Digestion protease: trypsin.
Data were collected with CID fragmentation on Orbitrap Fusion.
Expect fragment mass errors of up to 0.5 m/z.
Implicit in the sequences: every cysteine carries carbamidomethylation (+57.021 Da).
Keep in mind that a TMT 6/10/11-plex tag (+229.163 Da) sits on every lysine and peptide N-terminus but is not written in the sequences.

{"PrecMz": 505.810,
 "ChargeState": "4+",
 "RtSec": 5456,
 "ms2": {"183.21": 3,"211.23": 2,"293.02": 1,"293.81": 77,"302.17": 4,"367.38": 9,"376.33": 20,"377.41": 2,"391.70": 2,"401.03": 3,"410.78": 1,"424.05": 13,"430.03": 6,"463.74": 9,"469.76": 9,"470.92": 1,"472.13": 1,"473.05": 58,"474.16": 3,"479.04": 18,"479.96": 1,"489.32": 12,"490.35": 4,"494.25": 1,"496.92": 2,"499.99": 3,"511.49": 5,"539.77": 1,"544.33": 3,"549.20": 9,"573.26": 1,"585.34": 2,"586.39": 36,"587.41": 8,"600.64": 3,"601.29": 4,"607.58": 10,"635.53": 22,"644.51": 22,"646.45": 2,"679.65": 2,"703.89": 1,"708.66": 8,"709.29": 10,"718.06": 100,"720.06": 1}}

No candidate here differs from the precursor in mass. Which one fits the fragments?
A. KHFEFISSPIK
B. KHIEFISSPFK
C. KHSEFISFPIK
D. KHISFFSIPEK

C

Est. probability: 99%
What each peak is: {"y3++": 293.81, "y4++": 367.38, "y1": 376.33, "y1 isotope": 377.41, "b8+++ or y10+++": 479.04, "y2": 489.32, "y2 isotope": 490.35, "b5++": 544.33, "b10+++": 549.20, "y3": 586.39, "b7-H2O++": 635.53, "b7++": 644.51, "b8++": 718.06}